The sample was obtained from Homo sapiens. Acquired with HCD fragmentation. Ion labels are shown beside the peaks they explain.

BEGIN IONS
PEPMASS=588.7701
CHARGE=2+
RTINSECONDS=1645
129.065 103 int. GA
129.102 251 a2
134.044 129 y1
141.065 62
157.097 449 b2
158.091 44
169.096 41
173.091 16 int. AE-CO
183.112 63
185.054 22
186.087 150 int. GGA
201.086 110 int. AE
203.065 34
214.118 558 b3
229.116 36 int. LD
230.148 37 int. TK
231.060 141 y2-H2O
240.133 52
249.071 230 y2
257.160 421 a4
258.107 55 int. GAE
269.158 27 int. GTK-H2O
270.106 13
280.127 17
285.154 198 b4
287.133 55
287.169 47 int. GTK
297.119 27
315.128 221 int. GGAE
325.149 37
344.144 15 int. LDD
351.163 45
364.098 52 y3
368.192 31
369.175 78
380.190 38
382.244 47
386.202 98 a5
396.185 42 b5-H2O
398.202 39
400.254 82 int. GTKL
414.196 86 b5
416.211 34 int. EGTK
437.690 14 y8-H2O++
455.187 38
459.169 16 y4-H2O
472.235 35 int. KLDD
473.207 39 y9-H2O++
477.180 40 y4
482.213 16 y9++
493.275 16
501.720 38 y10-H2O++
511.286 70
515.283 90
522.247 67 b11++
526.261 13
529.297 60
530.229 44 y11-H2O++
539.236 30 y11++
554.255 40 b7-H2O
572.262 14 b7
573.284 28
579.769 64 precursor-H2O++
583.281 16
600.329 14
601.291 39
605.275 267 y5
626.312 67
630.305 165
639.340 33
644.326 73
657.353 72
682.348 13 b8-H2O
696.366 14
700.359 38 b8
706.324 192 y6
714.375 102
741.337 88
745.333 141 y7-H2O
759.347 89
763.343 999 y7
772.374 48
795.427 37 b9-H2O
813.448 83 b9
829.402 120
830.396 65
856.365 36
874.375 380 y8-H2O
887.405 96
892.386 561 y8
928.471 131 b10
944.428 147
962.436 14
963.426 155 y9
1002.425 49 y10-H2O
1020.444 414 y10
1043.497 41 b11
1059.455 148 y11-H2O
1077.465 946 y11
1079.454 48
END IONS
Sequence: VGGAEGTKLDDD
How sure: 99%
PTMs: none | Chemical formula: C47H77N13O22 | Matched intensity: 78% | Bonds covered: 11 of 11 | Order not fixed by the main ion series: none